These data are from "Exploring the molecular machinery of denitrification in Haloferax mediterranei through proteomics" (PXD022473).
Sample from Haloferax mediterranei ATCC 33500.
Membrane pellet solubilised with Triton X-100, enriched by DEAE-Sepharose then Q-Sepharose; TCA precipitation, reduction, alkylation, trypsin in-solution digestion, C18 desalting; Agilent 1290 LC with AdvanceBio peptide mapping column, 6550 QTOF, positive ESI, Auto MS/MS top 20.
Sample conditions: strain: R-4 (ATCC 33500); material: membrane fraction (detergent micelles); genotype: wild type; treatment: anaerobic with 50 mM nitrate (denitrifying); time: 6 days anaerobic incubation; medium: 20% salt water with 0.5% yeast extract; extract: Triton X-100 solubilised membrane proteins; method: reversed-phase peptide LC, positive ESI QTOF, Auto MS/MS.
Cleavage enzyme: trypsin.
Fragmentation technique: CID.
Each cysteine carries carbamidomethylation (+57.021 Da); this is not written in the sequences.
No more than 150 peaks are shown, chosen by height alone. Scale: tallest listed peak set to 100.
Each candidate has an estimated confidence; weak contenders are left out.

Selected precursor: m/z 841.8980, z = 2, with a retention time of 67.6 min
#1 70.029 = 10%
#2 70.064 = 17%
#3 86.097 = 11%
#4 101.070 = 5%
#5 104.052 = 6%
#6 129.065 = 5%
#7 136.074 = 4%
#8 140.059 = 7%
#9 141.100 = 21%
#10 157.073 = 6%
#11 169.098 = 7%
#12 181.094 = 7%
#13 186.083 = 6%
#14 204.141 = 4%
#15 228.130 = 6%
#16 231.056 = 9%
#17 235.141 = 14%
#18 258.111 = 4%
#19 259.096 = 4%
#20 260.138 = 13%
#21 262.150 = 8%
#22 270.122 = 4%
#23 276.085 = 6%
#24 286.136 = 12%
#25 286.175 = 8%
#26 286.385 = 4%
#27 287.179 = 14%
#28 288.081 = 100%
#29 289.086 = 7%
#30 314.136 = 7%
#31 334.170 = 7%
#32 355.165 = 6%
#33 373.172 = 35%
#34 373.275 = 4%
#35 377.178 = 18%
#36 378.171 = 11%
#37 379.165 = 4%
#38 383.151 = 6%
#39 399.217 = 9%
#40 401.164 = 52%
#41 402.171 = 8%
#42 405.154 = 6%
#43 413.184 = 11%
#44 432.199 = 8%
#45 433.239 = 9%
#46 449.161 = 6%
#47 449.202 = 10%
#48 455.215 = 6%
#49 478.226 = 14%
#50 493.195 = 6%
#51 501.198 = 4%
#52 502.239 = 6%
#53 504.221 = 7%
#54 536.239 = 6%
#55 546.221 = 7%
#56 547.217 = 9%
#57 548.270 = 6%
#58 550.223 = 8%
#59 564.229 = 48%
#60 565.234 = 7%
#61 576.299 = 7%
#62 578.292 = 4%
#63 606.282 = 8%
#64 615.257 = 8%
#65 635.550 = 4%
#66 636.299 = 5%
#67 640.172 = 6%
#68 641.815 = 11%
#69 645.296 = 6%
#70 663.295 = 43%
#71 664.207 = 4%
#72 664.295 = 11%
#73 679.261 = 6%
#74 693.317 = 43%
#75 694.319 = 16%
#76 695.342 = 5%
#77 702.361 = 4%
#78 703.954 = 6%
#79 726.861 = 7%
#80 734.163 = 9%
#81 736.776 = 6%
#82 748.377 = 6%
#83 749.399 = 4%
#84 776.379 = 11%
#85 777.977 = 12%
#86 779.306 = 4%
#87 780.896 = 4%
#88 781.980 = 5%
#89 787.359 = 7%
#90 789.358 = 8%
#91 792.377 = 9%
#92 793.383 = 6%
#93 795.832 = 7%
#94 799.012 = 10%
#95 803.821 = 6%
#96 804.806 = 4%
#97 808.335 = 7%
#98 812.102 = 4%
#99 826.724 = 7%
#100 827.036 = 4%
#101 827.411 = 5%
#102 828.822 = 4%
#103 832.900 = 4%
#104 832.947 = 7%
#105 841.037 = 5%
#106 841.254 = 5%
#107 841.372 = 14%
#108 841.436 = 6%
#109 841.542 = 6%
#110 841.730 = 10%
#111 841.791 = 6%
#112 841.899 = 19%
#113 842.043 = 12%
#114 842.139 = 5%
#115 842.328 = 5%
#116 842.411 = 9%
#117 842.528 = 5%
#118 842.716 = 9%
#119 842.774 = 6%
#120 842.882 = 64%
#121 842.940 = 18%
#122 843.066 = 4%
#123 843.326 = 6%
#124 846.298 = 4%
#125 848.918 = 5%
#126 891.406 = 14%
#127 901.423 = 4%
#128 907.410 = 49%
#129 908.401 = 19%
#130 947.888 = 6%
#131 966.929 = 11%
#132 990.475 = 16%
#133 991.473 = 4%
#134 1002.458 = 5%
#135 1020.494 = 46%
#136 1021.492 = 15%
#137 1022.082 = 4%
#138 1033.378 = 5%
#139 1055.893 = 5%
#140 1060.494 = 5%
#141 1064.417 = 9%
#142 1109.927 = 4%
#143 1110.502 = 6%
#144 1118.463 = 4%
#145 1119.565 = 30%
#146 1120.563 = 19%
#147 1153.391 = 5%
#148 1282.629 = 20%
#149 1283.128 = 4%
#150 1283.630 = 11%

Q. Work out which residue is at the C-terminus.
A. It is arginine (R).

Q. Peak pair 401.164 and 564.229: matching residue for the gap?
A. The peaks are 163.065 apart, matching tyrosine (Y) with residue mass 163.063.

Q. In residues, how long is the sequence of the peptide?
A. 15 amino acid residues.

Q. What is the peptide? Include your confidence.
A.
- DDGLYVLDVSQTDSR, secure, 99%

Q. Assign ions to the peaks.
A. 262.15 y2 +SR, 377.18 y3 +D, 478.23 y4 +T, 606.28 y5 +Q, 693.32 y6 +S, 792.38 y7 +V, 907.41 y8 +D, 1020.49 y9 +L, 1119.57 y10 +V, 1282.63 y11 +Y, 641.82 y11^2, 726.86 y13^2 +GL, 288.08 b3 +DDG, 401.16 b4 +L, 564.23 b5 +Y, 663.30 b6 +V, 776.38 b7 +L, 891.41 b8 +D, 990.48 b9 +V, 502.24 y9-NH3^2, 383.15 b4-H2O, 546.22 b5-H2O, 373.17 a4, 832.90 precursor-H2O^2, 841.90 precursor^2, 286.14 int(DGL), 449.20 int(DGLY), 86.10 imm L/I, 101.07 imm Q, 136.07 imm Y, 289.09 b3+i, 402.17 b4+i, 565.23 b5+i, 664.30 b6+i, 694.32 y6+i, 793.38 y7+i, 991.47 b9+i, 1021.49 y9+i, 1120.56 y10+i, 1283.63 y11+i

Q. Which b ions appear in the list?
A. b3, b4, b5, b6, b7, b8 and b9.

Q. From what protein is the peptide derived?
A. Small ribosomal subunit protein uS2 (rps2P, I3R899), residues 104 to 118.

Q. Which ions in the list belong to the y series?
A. y2, y3, y4, y5, y6, y7, y8, y9, y10, y11 and y13.